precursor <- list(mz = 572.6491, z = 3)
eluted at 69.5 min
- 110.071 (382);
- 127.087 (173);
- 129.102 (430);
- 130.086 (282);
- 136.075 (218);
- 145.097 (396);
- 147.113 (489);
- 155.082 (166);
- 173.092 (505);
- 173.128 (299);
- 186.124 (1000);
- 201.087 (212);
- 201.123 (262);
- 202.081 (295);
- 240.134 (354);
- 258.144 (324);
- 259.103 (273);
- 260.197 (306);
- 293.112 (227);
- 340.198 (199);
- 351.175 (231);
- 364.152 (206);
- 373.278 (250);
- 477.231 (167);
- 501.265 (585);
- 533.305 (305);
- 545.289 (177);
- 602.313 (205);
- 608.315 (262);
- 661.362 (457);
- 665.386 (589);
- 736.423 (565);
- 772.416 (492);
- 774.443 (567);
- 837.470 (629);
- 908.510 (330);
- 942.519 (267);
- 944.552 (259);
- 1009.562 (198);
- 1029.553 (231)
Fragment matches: H immonium at 110.071, y1-H2O at 129.102, y1-NH3 at 130.086, Y immonium at 136.075, int(TA-CO) at 145.097, y1 at 147.113, int(TA-H2O) at 155.082, int(TA) at 173.092, int(VT-CO) at 173.128, a2 at 186.124, int(VT) at 201.123, int(KE-H2O) at 240.134, int(KE) at 258.144, y2 at 260.197, int(YE) at 293.112, b3 at 351.175, int(AYE) at 364.152, y3 at 373.278, int(AYEI) at 477.231, b5 at 608.315, y5 at 665.386, y6 at 736.423, y7 at 837.470, y8 at 908.510, y9 at 1009.562
Putative peptide: NVHKEVTATAYEIIK 99%
PTMs: none
Molecular formula: C77H126N20O24
Theoretical neutral mass: 1714.9254 Da
Explained intensity: 66%
Protein match: L-lactate dehydrogenase A-like 6B (LDHAL6B, Q9BYZ2)
Position in protein: 278-292

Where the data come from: The origin of the sample is Homo sapiens. Sample conditions: material: ejaculated spermatozoa. Proteins were proteolysed with trypsin. Note that fragmentation was by HCD.